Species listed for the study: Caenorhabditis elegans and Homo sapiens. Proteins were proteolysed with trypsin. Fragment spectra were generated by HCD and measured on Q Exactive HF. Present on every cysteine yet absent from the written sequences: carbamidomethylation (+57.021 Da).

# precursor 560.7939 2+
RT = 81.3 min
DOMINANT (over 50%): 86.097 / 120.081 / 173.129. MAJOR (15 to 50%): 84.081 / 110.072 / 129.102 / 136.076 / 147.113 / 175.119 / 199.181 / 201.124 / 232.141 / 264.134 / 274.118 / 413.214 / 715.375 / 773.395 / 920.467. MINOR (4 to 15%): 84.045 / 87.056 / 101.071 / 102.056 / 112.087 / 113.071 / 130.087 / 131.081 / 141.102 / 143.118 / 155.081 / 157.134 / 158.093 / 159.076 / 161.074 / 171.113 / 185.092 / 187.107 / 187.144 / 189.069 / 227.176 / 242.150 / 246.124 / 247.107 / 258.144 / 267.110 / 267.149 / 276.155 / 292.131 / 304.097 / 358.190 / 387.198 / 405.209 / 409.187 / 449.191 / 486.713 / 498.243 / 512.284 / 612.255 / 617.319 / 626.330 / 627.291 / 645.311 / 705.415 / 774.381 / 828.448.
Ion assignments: 84.045 -> immonium E-H2O | 84.081 -> immonium K-NH3 | 86.097 -> immonium L/I | 87.056 -> immonium N | 102.056 -> immonium E | 110.072 -> immonium H | 120.081 -> immonium F | 129.102 -> y(1)-H2O | 130.087 -> y(1)-NH3 | 147.113 -> y(1) | 173.129 -> a(2) | 201.124 -> b(2) | 258.144 -> y(2)-H2O | 267.110 -> HE internal | 276.155 -> y(2) | 387.198 -> y(6)++ | 409.187 -> FFN internal | 413.214 -> y(3) | 498.243 -> FNVH internal | 512.284 -> y(4) | 626.330 -> y(5) | 773.395 -> y(6) | 920.467 -> y(7)
Candidate sequences:
  SLFFNVHEK (prob. 99%)
Mass error: +1.7 ppm
Bond coverage: 7 of 8
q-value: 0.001
Precursor neutral mass: 1119.573 Da